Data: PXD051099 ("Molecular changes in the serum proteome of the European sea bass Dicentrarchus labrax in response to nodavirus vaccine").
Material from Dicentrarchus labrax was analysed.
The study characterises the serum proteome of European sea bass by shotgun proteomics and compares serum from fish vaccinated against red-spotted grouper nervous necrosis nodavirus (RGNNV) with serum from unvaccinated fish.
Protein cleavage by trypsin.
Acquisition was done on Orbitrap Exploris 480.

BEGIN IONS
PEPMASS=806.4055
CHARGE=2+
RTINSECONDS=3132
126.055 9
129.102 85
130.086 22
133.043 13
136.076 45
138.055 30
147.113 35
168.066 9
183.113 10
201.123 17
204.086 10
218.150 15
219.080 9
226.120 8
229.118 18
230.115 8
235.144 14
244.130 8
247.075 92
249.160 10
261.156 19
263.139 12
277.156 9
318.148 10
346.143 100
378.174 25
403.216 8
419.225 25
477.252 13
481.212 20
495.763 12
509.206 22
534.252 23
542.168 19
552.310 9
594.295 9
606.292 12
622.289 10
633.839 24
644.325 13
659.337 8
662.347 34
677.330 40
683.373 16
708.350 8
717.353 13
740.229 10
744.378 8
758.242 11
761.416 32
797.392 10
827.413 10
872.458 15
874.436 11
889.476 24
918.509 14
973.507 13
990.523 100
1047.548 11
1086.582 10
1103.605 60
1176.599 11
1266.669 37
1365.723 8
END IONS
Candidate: MDVYLTQVKDSANK
Probability correct: 99%
Could also be: none close
Molecular formula: C69H114N18O24S
Calculated monoisotopic mass: 1610.7974 Da
Error: -0.6 ppm
Explained intensity: 69%
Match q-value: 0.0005
Source protein: Apolipoprotein A-I (LOC127362115, A0A8P4GDQ8)
Location: 36-49
Organism: Dicentrarchus labrax
Neutral mass: 1610.796 Da
Specificity: one end was not made by the enzyme
Annotated peaks: 147.113: y1+, 261.156: y2+, 419.225: y4+, 534.252: y5+, 662.347: y6+, 761.416: y7+, 889.476: y8+, 990.523: y9+, 495.763: y9++, 1103.605: y10+, 552.310: y10++, 1266.669: y11+, 633.839: y11++, 683.373: y12++, 247.075: b2+, 346.143: b3+, 509.206: b4+, 622.289: b5+, 129.102: y1-H2O+, 130.086: y1-NH3+, 244.130: y2-NH3+, 1086.582: y10-NH3+, 219.080: a2+, 318.148: a3+, 481.212: a4+, 594.295: a5+, 230.115: internal-TQ, 235.144: internal-VY-CO, 249.160: internal-YL-CO, 263.139: internal-VY, 277.156: internal-YL, 136.076: Y immonium